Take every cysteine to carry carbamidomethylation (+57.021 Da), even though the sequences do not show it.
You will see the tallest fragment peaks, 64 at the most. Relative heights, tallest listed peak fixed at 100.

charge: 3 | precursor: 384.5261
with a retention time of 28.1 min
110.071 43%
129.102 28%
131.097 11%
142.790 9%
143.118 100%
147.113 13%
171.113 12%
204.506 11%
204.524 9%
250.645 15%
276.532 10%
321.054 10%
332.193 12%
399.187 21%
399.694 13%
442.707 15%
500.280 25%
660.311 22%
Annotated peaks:
143.118	a2
110.071	immonium H
129.102	y1-H2O
500.280	y5
660.311	y6
399.187	y7++
442.707	y8++
250.645	y5++
147.113	y1
171.113	b2
332.193	y3
Leading candidate: GIPSHCPAGQK, secure
Mods: only the fixed ones
Monoisotopic mass: 1150.5553 Da
Intensity explained: 81%
Cleavages seen: 7 of 10
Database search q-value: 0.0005
Precursor neutral mass: 1150.556 Da
Specificity: one end was not made by the enzyme
Order not shown by the fragments: G1-I2, P7-A8, G9-Q10

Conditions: The sample was sourced from Physcomitrium patens. 15N metabolic labelling of protonema, mill homogenisation, SDS extraction, FASP tryptic digestion; nanoLC C18 50 cm gradient on Q Exactive Plus, positive mode, top-12 HCD data-dependent acquisition. Recorded for this sample: material: protonema; treatment: low light; mixed genotypes: wild type background (plastid roGFP2 sensor line) and gr1 knockout. For digestion, trypsin was used. The method of fragmentation was HCD.